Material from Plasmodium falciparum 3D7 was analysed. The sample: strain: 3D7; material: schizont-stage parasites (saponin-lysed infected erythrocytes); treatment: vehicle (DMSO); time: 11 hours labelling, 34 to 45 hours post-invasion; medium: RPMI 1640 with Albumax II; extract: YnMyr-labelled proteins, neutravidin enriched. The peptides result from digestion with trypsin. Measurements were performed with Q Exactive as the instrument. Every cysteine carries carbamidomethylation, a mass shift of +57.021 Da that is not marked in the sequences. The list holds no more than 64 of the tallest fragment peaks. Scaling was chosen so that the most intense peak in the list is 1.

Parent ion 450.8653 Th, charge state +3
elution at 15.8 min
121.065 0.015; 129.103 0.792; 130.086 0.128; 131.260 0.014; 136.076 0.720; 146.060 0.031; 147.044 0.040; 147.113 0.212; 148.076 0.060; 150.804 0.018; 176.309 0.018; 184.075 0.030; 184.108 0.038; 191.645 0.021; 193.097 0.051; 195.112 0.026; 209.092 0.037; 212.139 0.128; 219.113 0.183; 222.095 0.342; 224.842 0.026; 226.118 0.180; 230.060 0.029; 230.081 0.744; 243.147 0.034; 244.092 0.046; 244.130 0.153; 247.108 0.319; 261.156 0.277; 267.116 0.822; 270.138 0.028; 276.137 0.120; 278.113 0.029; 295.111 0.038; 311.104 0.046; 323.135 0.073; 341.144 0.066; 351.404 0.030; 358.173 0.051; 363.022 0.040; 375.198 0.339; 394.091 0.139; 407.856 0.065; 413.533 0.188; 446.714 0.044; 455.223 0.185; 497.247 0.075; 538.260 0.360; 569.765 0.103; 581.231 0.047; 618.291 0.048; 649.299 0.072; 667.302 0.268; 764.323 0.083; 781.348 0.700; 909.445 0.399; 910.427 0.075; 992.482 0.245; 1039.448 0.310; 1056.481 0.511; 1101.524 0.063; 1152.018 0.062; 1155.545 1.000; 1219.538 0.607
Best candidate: MYM[+15.9949]KNEYNNK [weak, 60%]; M[+15.9949]YMKNEYNNK [weak, 40%]
The peaks do not settle the modification site.
Protein match: Rhoptry-associated membrane antigen (PF3D7_0707300, C0H4M0)
Protein positions: 679-688
Measured neutral mass: 1349.574 Da
Assignments for the first candidate: 1155.55 y9-CH4SO; 267.12 a2; 129.10 y1-H2O; 136.08 Imm-Y; 781.35 y6; 1219.54 y9; 1056.48 y8; 909.45 y7; 538.26 y4; 375.20 y3; 1039.45 y8-NH3; 261.16 y2; 667.30 y5; 992.48 y8-CH4SO; 147.11 y1; 455.22 y7++; 244.13 y2-NH3; 130.09 y1-NH3; 276.14 int. M[+15.9949]K; 764.32 y6-NH3; 649.30 y5-H2O; 358.17 y3-NH3; 311.10 int. YM[+15.9949]; 244.09 int. NE; 446.71 y7-NH3++; 295.11 b2; 243.15 y2-H2O; 278.11 int. YN